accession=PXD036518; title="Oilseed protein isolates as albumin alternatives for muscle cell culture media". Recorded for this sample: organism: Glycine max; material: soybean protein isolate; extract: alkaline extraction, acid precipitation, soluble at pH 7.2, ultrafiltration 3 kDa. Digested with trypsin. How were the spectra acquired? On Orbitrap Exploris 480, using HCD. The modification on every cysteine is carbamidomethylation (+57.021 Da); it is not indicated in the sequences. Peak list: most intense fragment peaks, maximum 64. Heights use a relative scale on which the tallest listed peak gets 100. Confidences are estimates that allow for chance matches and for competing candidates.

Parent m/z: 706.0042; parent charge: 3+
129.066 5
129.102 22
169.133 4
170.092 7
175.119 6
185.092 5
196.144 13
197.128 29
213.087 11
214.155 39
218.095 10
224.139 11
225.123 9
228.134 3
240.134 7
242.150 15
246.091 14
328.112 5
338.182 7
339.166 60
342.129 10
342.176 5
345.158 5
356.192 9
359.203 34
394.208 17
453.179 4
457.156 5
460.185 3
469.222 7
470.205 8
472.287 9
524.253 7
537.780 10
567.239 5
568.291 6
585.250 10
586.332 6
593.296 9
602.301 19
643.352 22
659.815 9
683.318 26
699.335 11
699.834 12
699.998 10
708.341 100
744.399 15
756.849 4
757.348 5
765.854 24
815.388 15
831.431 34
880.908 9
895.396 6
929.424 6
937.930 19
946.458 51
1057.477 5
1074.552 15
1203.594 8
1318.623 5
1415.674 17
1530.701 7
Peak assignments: 175.119 y(1)+ +R, 359.203 y(3)+ +PS, 472.287 y(4)+ +L, 586.332 y(5)+ +N, 643.352 y(6)+ +G, 744.399 y(7)+ +T, 831.431 y(8)+ +S, 946.458 y(9)+ +D, 1074.552 y(10)+ +K, 537.780 y(10)++, 1203.594 y(11)+ +E, 602.301 y(11)++, 1318.623 y(12)+ +D, 659.815 y(12)++, 1415.674 y(13)+ +P, 708.341 y(13)++, 815.388 y(15)++ +VD, 880.908 y(16)++ +M, 937.930 y(17)++ +N, 242.150 b(2)+ +QL, 356.192 b(3)+ +N, 342.176 y(3)-NH3+, 228.134 y(4)-NH3++, 929.424 y(9)-NH3+, 593.296 y(11)-H2O++, 699.335 y(13)-H2O++, 699.834 y(13)-NH3++, 757.348 y(14)-NH3++, 224.139 b(2)-H2O+, 225.123 b(2)-NH3+, 338.182 b(3)-H2O+, 339.166 b(3)-NH3+, 469.222 b(4)-H2O+, 470.205 b(4)-NH3+, 568.291 b(5)-H2O+, 683.318 b(6)-H2O+, 895.396 b(8)-H2O+, 214.155 a(2)+, 699.998 precursor-H2O+++, 185.092 internal-PS, 213.087 internal-DP, 218.095 internal-NM-CO, 246.091 internal-NM, 328.112 internal-DPD, 342.129 internal-PDE, 345.158 internal-NMV, 457.156 internal-DPDE, 460.185 internal-NMVD, 585.250 internal-PDEKD
Peptide call: QLNMVDPDEKDSTGNLPSR (99%)
Chemical formula: C86H142N26O34S
Calculated monoisotopic mass: 2114.9902 Da
Cleavages seen: 15 of 18
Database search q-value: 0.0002